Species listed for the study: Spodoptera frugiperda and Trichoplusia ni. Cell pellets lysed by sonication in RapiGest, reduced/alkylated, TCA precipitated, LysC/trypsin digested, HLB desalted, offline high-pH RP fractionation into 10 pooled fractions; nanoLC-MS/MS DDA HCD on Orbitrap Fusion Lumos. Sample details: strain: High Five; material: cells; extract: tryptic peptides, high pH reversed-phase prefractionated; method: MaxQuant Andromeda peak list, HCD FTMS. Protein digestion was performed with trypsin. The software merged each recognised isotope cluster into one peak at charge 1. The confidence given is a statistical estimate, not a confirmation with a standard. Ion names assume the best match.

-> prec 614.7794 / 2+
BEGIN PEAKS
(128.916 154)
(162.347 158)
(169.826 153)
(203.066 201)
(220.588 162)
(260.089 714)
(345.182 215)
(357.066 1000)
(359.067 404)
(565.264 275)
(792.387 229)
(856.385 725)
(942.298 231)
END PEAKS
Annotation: 565.264 is y_5, 856.385 is y_7 +YQ, 203.066 is b_2 +SD, 260.089 is b_3 +G, 792.387 is y_7-CH4SO
Putative peptide: SDGLYQSM[Oxidation]SPK (90%)
Theoretical neutral mass: 1227.5442 Da; Precursor mass error: +0.1 ppm; Share of listed intensity explained: 46%; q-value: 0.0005; Source protein: Uncharacterized protein LOC113505866 isoform X1 (LOC113505866, A0A7E5WWH8); Organism: Trichoplusia ni